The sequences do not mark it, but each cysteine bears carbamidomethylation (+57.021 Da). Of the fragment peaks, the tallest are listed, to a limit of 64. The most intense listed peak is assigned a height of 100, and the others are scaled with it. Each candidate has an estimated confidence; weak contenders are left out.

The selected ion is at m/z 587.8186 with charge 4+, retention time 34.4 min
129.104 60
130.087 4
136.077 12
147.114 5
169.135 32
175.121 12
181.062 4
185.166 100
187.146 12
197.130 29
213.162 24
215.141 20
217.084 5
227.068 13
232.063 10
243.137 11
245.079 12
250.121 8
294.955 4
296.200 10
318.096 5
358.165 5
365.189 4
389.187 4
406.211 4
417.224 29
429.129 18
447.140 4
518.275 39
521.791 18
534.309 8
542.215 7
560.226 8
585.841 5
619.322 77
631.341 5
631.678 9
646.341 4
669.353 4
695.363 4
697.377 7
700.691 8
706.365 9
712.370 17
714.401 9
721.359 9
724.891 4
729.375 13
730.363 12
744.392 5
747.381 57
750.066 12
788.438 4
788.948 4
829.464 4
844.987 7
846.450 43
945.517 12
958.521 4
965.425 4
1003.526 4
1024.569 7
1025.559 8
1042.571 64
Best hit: (carb)-LLPASFTKNYKPVVQTTGNAR
Estimated confidence: probable
Also possible: -
Formula: C105H170N30O31
Precursor mass error: -8.3 ppm
Explained intensity: 57%
Source protein: Neutral cholesterol ester hydrolase 1 (NCEH1, Q6PIU2)
Observed mass: 2347.245 Da
Identified fragments: 129.104 [a1] | 136.077 [immonium Y] | 169.135 [int(PV-28)] | 175.121 [y1] | 197.130 [int(PV)] | 296.200 [int(PVV)] | 365.189 [y7-18(2+)] | 406.211 [int(KNY)] | 417.224 [y4] | 518.275 [y5] | 521.791 [y10(2+)] | 534.309 [int(KNYK)] | 585.841 [y11(2+)] | 619.322 [y6] | 729.375 [y7-18] | 730.363 [y7-17] | 747.381 [y7] | 788.438 [y14(2+)] | 846.450 [y8] | 945.517 [y9] | 1024.569 [y10-18] | 1025.559 [y10-17] | 1042.571 [y10]

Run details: The sample was prepared from Homo sapiens. Fragmentation method: HCD.